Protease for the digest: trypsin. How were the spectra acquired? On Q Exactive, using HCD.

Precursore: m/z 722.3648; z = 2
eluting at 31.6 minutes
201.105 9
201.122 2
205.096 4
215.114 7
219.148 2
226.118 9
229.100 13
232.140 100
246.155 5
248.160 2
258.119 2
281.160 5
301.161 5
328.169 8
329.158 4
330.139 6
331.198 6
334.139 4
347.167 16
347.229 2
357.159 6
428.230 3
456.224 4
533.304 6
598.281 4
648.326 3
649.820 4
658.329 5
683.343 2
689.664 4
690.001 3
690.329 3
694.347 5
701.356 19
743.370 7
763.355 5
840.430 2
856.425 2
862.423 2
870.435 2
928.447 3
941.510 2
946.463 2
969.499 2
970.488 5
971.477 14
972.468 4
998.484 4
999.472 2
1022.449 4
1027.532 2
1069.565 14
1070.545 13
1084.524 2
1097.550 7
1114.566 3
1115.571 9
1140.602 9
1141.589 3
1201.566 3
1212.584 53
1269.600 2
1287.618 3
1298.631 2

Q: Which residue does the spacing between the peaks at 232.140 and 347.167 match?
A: The difference is 115.027, which corresponds to asparagine (N) with deamidation, residue mass 115.027.

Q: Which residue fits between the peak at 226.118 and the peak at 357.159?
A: The gap is 131.041, which matches methionine (M), residue mass 131.040.

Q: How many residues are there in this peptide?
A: Number of residues: 14.

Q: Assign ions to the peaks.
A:
232.140  y2
1212.584  b12
701.356  y7
347.167  y3
1069.565  y10-H2O
971.477  y9-NH3
1070.545  y10-NH3
229.100  int(PM)
201.105  int(PM-CO)
226.118  b3
328.169  int(PMV)
215.114  y2-NH3
743.370  b7
1097.550  b11
357.159  b4
330.139  y3-NH3
970.488  y9-H2O
658.329  y12++
329.158  y3-H2O
456.224  b5
598.281  b12-NH3++
649.820  y12-NH3++
998.484  b10
1201.566  y11-NH3
428.230  a5
1269.600  b13
683.343  y7-H2O
1298.631  y12-NH3
840.430  b8

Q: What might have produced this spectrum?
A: GAPMVMRPSAVN[Deamidated]GR - very high